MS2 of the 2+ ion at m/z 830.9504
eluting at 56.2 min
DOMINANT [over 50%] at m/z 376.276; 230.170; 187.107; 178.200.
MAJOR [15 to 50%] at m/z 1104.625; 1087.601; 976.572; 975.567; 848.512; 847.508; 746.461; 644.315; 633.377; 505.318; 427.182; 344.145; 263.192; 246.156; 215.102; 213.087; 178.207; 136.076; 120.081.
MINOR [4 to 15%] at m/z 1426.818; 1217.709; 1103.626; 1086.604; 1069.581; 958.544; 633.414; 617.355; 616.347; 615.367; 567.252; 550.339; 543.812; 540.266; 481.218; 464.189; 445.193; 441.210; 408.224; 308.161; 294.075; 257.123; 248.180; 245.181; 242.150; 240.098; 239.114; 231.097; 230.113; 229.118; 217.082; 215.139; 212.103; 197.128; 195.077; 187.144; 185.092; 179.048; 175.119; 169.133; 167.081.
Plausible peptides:
  DVETLQQTIQEK[+229.1629], almost certain
Modified residues: a TMT 6/10/11-plex tag on K12
Chemical formula: C68[13C]4H122N17[15N]O26
Error: -1.2 ppm
Cleavages seen: 10 of 11
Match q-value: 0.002
Protein match: Golgb1 protein (Golgb1, B2RWW2)
Position in protein: 889-900
Taxon: Mus musculus
Ions assigned: {"y1 +K[+229.1629]": 376.276, "y2 +E": 505.318, "y3 +Q": 633.377, "y4 +I": 746.461, "y5 +T": 847.508, "y6 +Q": 975.567, "y7 +Q": 1103.626, "b2 +DV": 215.102, "b3 +E": 344.145, "b4 +T": 445.193, "y3-H2O": 615.367, "y3-NH3": 616.347, "y6-NH3": 958.544, "y7-NH3": 1086.604, "b4-H2O": 427.182, "b5-H2O": 540.266, "a2": 187.107, "cleaved tag": 230.170, "y6 13C": 976.572}

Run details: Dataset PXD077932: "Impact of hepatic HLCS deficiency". Origin (species): Mus musculus. Recorded for this sample: run type: fraction series; material: liver; genotype: Hlcs floxed; time: 24 h fasted; tmt mix: eGFP-injected control and iCre-injected Hlcs liver knockout; fraction: 24. Protease: trypsin. Instrument: Orbitrap Fusion Lumos, HCD.